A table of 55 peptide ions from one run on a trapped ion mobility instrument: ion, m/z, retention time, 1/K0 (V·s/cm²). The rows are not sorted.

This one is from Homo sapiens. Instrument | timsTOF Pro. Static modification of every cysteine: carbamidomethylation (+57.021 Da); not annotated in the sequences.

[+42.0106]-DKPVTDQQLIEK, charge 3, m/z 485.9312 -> 1/K0 0.835, RT 26.7 min
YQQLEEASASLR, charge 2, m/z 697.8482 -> 1/K0 0.965, RT 41.8 min
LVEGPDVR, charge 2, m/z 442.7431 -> 1/K0 0.792, RT 29.0 min
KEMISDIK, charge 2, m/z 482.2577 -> 1/K0 0.817, RT 16.2 min
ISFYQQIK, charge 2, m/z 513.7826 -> 1/K0 0.853, RT 46.9 min
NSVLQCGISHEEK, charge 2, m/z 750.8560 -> 1/K0 1.026, RT 28.7 min
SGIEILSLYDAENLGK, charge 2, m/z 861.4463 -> 1/K0 1.099, RT 85.2 min
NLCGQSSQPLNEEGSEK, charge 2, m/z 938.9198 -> 1/K0 1.087, RT 31.1 min
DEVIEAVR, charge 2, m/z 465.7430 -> 1/K0 0.822, RT 36.3 min
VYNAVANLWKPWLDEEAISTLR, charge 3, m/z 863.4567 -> 1/K0 0.995, RT 97.8 min
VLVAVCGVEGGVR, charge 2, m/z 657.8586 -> 1/K0 0.960, RT 51.8 min
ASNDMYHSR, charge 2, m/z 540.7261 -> 1/K0 0.859, RT 0.6 min
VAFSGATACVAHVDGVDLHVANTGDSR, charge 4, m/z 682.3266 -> 1/K0 0.967, RT 59.1 min
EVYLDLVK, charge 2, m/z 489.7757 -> 1/K0 0.840, RT 57.9 min
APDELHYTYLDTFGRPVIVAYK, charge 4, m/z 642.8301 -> 1/K0 0.943, RT 73.5 min
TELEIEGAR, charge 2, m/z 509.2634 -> 1/K0 0.837, RT 35.0 min
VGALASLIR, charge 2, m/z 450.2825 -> 1/K0 0.798, RT 55.3 min
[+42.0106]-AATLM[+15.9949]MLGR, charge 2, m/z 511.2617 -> 1/K0 0.855, RT 58.5 min
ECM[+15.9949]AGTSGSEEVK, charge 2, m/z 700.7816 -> 1/K0 0.951, RT 16.6 min
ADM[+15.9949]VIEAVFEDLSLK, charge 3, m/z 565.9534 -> 1/K0 0.862, RT 100.2 min
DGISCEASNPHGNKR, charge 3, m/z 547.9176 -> 1/K0 0.798, RT 12.9 min
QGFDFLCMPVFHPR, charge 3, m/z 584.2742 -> 1/K0 0.855, RT 86.9 min
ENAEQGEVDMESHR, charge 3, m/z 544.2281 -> 1/K0 0.832, RT 24.0 min
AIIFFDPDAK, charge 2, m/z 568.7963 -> 1/K0 0.885, RT 70.3 min
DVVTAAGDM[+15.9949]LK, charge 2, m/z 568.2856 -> 1/K0 0.900, RT 42.5 min
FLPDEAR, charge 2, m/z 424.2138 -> 1/K0 0.785, RT 30.8 min
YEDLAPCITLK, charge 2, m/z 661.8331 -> 1/K0 0.967, RT 60.8 min
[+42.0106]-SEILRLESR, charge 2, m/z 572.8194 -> 1/K0 0.912, RT 111.2 min
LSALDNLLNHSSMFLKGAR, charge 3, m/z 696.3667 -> 1/K0 0.890, RT 78.5 min
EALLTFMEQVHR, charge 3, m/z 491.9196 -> 1/K0 0.796, RT 67.3 min
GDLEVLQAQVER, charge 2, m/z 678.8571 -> 1/K0 0.970, RT 54.8 min
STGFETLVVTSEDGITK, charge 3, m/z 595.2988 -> 1/K0 0.900, RT 70.3 min
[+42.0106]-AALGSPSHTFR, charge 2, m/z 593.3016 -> 1/K0 0.921, RT 41.3 min
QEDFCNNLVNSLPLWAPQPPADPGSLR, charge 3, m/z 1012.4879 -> 1/K0 1.032, RT 97.7 min
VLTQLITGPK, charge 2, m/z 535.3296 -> 1/K0 0.866, RT 51.7 min
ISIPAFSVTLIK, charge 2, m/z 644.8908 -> 1/K0 0.942, RT 87.9 min
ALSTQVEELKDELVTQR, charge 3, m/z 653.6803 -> 1/K0 0.928, RT 66.8 min
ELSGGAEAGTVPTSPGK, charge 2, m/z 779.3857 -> 1/K0 1.020, RT 34.8 min
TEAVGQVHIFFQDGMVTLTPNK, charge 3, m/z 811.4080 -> 1/K0 0.963, RT 79.7 min
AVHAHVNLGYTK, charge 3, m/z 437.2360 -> 1/K0 0.814, RT 23.2 min
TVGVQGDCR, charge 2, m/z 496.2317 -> 1/K0 0.819, RT 15.9 min
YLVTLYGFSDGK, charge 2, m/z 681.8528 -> 1/K0 0.992, RT 72.0 min
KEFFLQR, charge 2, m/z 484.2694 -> 1/K0 0.828, RT 34.1 min
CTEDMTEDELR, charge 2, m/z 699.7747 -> 1/K0 0.963, RT 35.5 min
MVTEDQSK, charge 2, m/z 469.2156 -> 1/K0 0.812, RT 3.9 min
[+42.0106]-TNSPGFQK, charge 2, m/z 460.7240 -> 1/K0 0.783, RT 15.1 min
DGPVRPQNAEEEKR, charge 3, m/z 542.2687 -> 1/K0 0.815, RT 16.5 min
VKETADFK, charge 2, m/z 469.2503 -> 1/K0 0.827, RT 14.3 min
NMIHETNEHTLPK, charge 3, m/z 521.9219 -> 1/K0 0.805, RT 24.6 min
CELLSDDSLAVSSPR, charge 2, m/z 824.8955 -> 1/K0 1.137, RT 58.2 min
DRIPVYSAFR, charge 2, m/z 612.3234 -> 1/K0 0.915, RT 48.4 min
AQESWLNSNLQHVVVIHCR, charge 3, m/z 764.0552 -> 1/K0 0.995, RT 60.8 min
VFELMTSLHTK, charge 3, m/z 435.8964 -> 1/K0 0.791, RT 55.2 min
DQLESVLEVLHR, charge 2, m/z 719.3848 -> 1/K0 1.034, RT 75.9 min
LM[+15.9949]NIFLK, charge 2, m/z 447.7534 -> 1/K0 0.807, RT 51.3 min